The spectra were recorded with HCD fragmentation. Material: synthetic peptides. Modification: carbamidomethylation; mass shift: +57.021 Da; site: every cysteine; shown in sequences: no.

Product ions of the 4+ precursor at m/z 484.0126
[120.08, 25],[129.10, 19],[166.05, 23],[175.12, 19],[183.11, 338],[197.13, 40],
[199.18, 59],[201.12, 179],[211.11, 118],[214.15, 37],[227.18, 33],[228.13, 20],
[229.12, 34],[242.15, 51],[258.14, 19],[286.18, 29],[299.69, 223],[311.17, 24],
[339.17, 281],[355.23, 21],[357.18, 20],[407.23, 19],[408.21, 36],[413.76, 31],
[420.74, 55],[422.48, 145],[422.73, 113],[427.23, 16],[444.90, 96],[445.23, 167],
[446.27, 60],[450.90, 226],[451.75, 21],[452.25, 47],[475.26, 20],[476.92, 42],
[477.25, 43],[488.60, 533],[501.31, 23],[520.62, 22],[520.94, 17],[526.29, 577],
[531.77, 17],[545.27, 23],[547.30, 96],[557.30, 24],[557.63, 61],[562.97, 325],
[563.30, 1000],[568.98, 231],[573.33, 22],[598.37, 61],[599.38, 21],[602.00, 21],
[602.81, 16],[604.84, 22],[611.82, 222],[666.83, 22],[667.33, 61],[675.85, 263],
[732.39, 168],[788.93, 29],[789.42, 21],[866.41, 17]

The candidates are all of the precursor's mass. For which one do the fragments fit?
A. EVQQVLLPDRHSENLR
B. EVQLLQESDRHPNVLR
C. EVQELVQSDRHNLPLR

Best fit: B
The matched b and y ions number 7 for A, 18 for B and 7 for C.

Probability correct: 0.99
Fragment annotation: y1 = 175.12, internal-LL-CO = 199.18, a2 = 201.12, b2-H2O = 211.11, internal-QL-CO = 214.15, internal-LL = 227.18, internal-VQ = 228.13, b2 = 229.12, internal-QL = 242.15, y5^2+ = 299.69, internal-PNV = 311.17, b3-H2O = 339.17, internal-QLL = 355.23, b3 = 357.18, y10^3+ = 408.21, y7^2+ = 446.27, y11^3+ = 450.90, y15^4+ = 451.75, b4-H2O = 452.25, y12^3+ = 488.60, y4 = 501.31, y13^3+ = 526.29, y9^2+ = 547.30, y14^3+ = 568.98, y5 = 598.37, y15^3+ = 602.00, y10-H2O^2+ = 602.81, y10^2+ = 611.82, y11-NH3^2+ = 667.33, y11^2+ = 675.85, y12^2+ = 732.39, y13^2+ = 788.93